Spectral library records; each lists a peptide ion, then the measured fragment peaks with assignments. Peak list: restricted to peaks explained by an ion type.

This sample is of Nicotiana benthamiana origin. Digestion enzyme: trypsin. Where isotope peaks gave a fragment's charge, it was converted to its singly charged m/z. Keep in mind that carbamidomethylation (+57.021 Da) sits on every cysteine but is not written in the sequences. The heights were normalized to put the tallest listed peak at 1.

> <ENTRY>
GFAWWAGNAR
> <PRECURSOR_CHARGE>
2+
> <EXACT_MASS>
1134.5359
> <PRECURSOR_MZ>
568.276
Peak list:
peak_mz = 120.081, h = 0.129, ion = immonium F;
peak_mz = 159.092, h = 0.469, ion = immonium W;
peak_mz = 175.119, h = 0.063, ion = y_1;
peak_mz = 177.102, h = 0.289, ion = a_2;
peak_mz = 187.087, h = 0.046, ion = b_2-H2O;
peak_mz = 205.097, h = 0.291, ion = b_2;
peak_mz = 246.156, h = 0.016, ion = y_2;
peak_mz = 258.124, h = 0.115, ion = b_3-H2O;
peak_mz = 276.134, h = 0.200, ion = b_3;
peak_mz = 315.145, h = 0.013, ion = internal WAG;
peak_mz = 329.159, h = 0.020, ion = y_6-NH3++;
peak_mz = 345.171, h = 0.023, ion = internal WW-CO;
peak_mz = 373.166, h = 0.025, ion = internal WW;
peak_mz = 400.192, h = 0.012, ion = y_4-NH3;
peak_mz = 417.221, h = 0.206, ion = y_4;
peak_mz = 434.218, h = 0.059, ion = a_4;
peak_mz = 444.202, h = 0.019, ion = b_4-H2O;
peak_mz = 462.213, h = 0.064, ion = b_4;
peak_mz = 471.231, h = 0.022, ion = y_5-NH3;
peak_mz = 488.258, h = 0.565, ion = y_5;
peak_mz = 657.308, h = 0.029, ion = y_6-NH3;
peak_mz = 674.336, h = 1.000, ion = y_6;
peak_mz = 843.389, h = 0.039, ion = y_7-NH3;
peak_mz = 860.415, h = 0.369, ion = y_7;
peak_mz = 931.452, h = 0.212, ion = y_8
//
Reliability: 99%

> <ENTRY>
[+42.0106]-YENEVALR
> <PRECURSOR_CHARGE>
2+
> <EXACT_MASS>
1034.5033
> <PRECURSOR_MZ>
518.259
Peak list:
peak_mz = 136.076, h = 0.513, ion = immonium Y;
peak_mz = 175.119, h = 0.287, ion = y_1;
peak_mz = 178.086, h = 0.980, ion = a_1;
peak_mz = 288.203, h = 0.078, ion = y_2;
peak_mz = 307.129, h = 0.342, ion = a_2;
peak_mz = 335.124, h = 0.152, ion = b_2;
peak_mz = 359.240, h = 0.194, ion = y_3;
peak_mz = 458.309, h = 0.228, ion = y_4;
peak_mz = 587.349, h = 0.212, ion = y_5;
peak_mz = 684.367, h = 0.106, ion = y_6-NH3;
peak_mz = 701.394, h = 1.000, ion = y_6;
peak_mz = 812.426, h = 0.072, ion = y_7-H2O;
peak_mz = 813.414, h = 0.117, ion = y_7-NH3;
peak_mz = 830.436, h = 0.443, ion = y_7
//
Reliability: 85%